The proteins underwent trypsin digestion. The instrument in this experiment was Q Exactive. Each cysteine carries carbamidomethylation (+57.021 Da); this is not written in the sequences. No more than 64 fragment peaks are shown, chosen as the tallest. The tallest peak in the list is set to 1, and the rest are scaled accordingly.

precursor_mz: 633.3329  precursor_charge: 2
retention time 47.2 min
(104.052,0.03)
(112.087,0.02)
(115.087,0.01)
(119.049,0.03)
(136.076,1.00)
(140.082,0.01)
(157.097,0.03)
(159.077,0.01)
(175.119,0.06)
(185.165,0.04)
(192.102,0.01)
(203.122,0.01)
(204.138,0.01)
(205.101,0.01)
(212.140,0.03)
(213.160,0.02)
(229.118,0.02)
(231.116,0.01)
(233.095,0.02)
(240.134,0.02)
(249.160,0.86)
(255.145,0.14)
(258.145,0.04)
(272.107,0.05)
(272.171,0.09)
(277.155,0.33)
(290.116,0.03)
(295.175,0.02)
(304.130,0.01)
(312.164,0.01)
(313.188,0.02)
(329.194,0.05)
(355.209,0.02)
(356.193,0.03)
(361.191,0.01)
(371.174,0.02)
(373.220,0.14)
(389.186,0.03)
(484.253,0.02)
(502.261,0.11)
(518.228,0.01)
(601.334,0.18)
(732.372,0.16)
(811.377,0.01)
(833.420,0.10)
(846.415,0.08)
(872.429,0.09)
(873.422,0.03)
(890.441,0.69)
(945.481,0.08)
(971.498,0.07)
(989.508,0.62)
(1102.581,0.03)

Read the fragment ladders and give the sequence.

A precursor at m/z 633.3329 with charge 2+ means a neutral mass of 1264.651 Da.

y-ion series, C-terminus onward, starting at 19.018 (water plus a proton):
y1 175.119: +156.101 = R
y2 272.171: +97.052 = P
y3 373.220: +101.049 = T
y4 502.261: +129.041 = E
y5 601.334: +99.073 = V
y6 732.372: +131.038 = M
y7 833.420: +101.048 = T
y8 890.441: +57.021 = G
y9 989.508: +99.067 = V
Gap between the last y ion and the whole peptide (MH+): 276.15 = a gap that may be L/I + Y (this step gives no order)

From these steps alone: <gap 276.15>VGTMVETPR.

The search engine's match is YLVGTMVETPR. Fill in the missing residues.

YL weighs 276.147, for the gap of 276.15.
Its calculated mass is 1264.649 Da, and the precursor gives 1264.651.

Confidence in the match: 99%
Peak identities:
136.076	Y immonium
249.160	a2
890.441	y8
989.508	y9
277.155	b2
601.334	y5
732.372	y6
373.220	y3
255.145	y2-NH3
502.261	y4
833.420	y7
272.171	y2
872.429	y8-H2O
971.498	y9-H2O
175.119	y1
272.107	internal-GTM-H2O
258.145	internal-VGT
185.165	internal-LV-CO
104.052	M immonium
389.186	internal-VGTM
873.422	y8-NH3
157.097	internal-VG
356.193	y3-NH3
290.116	internal-GTM
233.095	internal-TM
240.134	internal-VGT-H2O
112.087	R-NH3 immonium
213.160	internal-LV
355.209	y3-H2O
484.253	y4-H2O
229.118	internal-VE
205.101	internal-TM-CO
231.116	internal-MV
203.122	internal-MV-CO
159.077	internal-GT